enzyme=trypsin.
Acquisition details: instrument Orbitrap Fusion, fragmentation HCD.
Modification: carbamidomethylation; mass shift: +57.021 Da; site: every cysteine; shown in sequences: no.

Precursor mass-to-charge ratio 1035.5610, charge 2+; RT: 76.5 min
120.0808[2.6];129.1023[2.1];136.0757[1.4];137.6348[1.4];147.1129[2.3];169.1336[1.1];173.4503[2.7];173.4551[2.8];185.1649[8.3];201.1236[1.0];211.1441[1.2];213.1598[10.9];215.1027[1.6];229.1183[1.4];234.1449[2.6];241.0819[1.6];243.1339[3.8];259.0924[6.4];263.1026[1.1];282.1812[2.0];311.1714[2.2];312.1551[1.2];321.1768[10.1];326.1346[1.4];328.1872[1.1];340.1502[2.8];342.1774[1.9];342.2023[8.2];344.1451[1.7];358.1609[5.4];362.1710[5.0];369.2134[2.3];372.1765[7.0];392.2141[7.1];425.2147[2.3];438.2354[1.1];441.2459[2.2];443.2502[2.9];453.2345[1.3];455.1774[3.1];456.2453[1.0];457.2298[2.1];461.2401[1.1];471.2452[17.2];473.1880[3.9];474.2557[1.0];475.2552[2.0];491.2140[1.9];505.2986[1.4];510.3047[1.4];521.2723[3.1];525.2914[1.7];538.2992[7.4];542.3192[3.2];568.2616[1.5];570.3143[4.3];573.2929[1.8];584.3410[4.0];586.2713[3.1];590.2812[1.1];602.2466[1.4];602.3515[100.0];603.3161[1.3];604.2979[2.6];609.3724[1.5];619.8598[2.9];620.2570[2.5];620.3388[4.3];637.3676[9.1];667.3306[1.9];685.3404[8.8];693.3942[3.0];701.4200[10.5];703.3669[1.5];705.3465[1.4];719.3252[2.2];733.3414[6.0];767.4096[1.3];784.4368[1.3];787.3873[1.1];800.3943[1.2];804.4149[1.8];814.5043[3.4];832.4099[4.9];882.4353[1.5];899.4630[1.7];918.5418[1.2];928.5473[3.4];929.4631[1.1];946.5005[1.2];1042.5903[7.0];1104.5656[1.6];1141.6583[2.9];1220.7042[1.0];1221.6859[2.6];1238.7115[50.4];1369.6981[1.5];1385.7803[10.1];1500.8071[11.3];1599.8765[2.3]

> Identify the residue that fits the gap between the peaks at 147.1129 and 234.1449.
Subtraction gives 87.0320, which matches the residue mass of serine (S) (87.0320).

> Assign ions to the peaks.
147.1129: y1; 234.1449: y2; 321.1768: y3; 392.2141: y4; 505.2986: y5; 602.3515: y6; 701.4200: y7; 814.5043: y8; 928.5473: y9; 1042.5903: y10; 1141.6583: y11; 1238.7115: y12; 619.8598: y12^2; 1385.7803: y13; 693.3942: y13^2; 1500.8071: y14; 1599.8765: y15; 213.1598: b2; 342.2023: b3; 471.2452: b4; 570.3143: b5; 685.3404: b6; 832.4099: b7; 929.4631: b8; 1369.6981: b12; 129.1023: y1-H2O; 584.3410: y6-H2O; 1220.7042: y12-H2O; 1221.6859: y12-NH3; 453.2345: b4-H2O; 667.3306: b6-H2O; 185.1649: a2; 443.2502: a4; 542.3192: a5; 804.4149: a7; 201.1236: internal EV-CO; 211.1441: internal PL; 215.1027: internal VD; 229.1183: internal EV; 241.0819: internal EE-H2O; 243.1339: internal LE; 259.0924: internal EE; 263.1026: internal DF; 282.1812: internal PLA; 311.1714: internal PVN; 326.1346: internal EVD-H2O; 340.1502: internal EEV-H2O; 342.1774: internal NNL; 344.1451: internal EVD; 358.1609: internal EEV; 362.1710: internal VDF; 369.2134: internal PLAS; 372.1765: internal LEE; 425.2147: internal PVNN; 441.2459: internal VNNL; 456.2453: internal PLASS; 473.1880: internal EEVD; 491.2140: internal EVDF; 538.2992: internal PVNNL; 637.3676: internal PVNNLV; 120.0808: imm F

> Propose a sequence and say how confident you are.
VLEEVDFPVNNLVPLASSK
Assignment confidence: very high

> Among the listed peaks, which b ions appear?
b2, b3, b4, b5, b6, b7, b8 and b12.

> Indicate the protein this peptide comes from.
Aspartate-semialdehyde dehydrogenase (asd, A0A2D3W992, Sulfurospirillum cavolei), residues 22 to 40 (shared; other genes: 1).

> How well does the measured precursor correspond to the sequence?
m/z calculated: 1035.5595. Resulting error: +1.4 ppm.

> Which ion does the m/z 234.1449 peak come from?
The annotation at m/z 234.1449 is y2, which stands for the last 2 residues (SK), charge 1+.